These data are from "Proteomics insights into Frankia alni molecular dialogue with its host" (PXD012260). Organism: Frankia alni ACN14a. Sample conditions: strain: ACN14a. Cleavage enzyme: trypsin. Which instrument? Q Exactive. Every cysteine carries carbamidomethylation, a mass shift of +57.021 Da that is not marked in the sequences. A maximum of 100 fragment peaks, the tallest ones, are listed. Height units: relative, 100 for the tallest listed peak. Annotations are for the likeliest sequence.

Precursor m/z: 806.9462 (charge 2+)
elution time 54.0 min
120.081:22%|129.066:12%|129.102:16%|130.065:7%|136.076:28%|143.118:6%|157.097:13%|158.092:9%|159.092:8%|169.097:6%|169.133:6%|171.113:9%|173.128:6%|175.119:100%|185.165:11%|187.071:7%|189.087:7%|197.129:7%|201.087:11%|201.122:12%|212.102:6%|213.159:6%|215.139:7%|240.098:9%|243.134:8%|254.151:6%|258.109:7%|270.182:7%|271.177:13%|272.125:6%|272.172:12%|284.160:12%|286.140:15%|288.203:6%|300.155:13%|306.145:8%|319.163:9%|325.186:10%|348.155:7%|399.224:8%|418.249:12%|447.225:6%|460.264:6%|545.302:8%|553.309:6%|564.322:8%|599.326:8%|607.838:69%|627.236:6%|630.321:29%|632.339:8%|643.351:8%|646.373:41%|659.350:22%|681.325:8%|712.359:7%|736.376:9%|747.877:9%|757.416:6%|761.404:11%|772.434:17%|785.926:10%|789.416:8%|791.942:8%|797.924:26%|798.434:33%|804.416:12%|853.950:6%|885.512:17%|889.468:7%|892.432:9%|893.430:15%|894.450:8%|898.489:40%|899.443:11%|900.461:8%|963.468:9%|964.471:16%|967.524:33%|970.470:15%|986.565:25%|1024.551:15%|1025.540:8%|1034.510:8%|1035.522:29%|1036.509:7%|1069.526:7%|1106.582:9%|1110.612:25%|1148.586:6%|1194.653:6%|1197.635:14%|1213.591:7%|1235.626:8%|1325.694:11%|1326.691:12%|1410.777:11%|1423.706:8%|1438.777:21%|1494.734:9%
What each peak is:
m/z 129.102: a2
m/z 157.097: b2
m/z 158.092: y1-NH3
m/z 175.119: y1
m/z 270.182: b3
m/z 271.177: y2-NH3
m/z 286.140: int(DVA)
m/z 288.203: y2
m/z 300.155: int(GLE)
m/z 399.224: b4
m/z 564.322: y10(2+)
m/z 599.326: y11-NH3(2+)
m/z 607.838: y11(2+)
m/z 646.373: y6
m/z 757.416: y14(2+)
m/z 761.404: y7
m/z 798.434: precursor-NH3(2+)
m/z 967.524: b9
m/z 1110.612: y10-NH3
m/z 1194.653: b12
m/z 1197.635: y11-NH3
m/z 1325.694: b13
m/z 1326.691: y12-NH3
m/z 1410.777: a14
m/z 1438.777: b14
Likeliest peptide: VGLESPLRDVAGMLR
P(correct): 99%
Modified residues: none
Monoisotopic mass: 1611.8767 Da
Mass error: +0.7 ppm
Matched intensity: 38%
Cleavages seen: 10 of 14
Protein match: Maltokinase (FRAAL5901, Q0RDE3)
Location: 348-362